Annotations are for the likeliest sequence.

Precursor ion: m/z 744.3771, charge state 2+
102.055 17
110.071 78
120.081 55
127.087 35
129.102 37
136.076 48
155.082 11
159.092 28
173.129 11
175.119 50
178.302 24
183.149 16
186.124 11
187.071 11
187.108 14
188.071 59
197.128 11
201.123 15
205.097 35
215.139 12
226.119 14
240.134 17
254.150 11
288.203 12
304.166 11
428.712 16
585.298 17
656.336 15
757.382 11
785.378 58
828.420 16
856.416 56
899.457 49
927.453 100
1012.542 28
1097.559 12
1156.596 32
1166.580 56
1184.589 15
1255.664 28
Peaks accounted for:
ion	m/z
y1	205.10
y2	304.17
b5	585.30
b6	656.34
b7	785.38
b8	856.42
b8(2+)	428.71
b9	927.45
b11	1097.56
b12	1184.59
b12-H2O	1166.58
a7	757.38
a8	828.42
a9	899.46
a12	1156.60
immonium E	102.06
immonium W	159.09
Top candidate: LRDAEAEAALGSVW (prob. 99%)
Modified residues: none
Elemental formula: C65H102N18O22
Calculated monoisotopic mass: 1486.7416 Da
Precursor error: -1.3 ppm
Bonds covered: 8 of 13
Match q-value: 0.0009
Species: Scylla paramamosain
Observed mass: 1486.740 Da
Stretches of unproven order: L1-E5, L10-G11

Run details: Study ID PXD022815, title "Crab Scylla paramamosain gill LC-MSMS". The sample was sourced from Scylla paramamosain. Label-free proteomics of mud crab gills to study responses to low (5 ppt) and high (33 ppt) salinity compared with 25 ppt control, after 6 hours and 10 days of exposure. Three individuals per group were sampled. Protease used: trypsin. Instrument: Orbitrap Fusion Lumos; fragmentation: HCD.